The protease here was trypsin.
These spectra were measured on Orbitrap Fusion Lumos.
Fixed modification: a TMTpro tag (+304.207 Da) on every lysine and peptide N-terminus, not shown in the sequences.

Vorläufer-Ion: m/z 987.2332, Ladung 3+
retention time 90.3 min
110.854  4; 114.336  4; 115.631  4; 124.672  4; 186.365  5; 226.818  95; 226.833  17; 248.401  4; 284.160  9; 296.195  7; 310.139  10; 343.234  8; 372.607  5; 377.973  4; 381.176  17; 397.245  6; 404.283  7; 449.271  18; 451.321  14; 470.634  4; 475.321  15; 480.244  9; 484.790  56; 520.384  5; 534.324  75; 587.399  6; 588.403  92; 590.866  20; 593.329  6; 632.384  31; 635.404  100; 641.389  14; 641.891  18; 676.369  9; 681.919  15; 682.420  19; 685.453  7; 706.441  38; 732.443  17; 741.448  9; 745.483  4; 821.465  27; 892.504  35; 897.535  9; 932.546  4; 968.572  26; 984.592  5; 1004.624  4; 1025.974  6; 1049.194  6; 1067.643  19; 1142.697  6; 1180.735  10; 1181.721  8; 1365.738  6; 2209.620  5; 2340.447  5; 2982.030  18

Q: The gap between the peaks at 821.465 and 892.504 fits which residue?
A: The observed gap, 71.039, agrees with the residue mass of alanine (A), 71.037.

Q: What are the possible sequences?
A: VALPPDAVLTVTLSDASLADAPSK
P(correct): 99%
Alternative assignments: nothing close

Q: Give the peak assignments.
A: 310.139 (internal-PPD) | 381.176 (internal-PPDA) | 404.283 (b1) | 451.321 (y1) | 475.321 (b2) | 480.244 (internal-PPDAV) | 588.403 (b3) | 593.329 (internal-PPDAVL) | 635.404 (y3) | 685.453 (b4) | 706.441 (y4) | 821.465 (y5) | 892.504 (y6) | 897.535 (b6) | 968.572 (b7) | 1067.643 (b8) | 1180.735 (b9)

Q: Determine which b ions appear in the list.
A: b1, b2, b3, b4, b6, b7, b8 and b9.

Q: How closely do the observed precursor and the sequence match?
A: Referenced to the computed m/z of 987.2331, the error is +0.1 ppm.

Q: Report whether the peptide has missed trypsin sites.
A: None.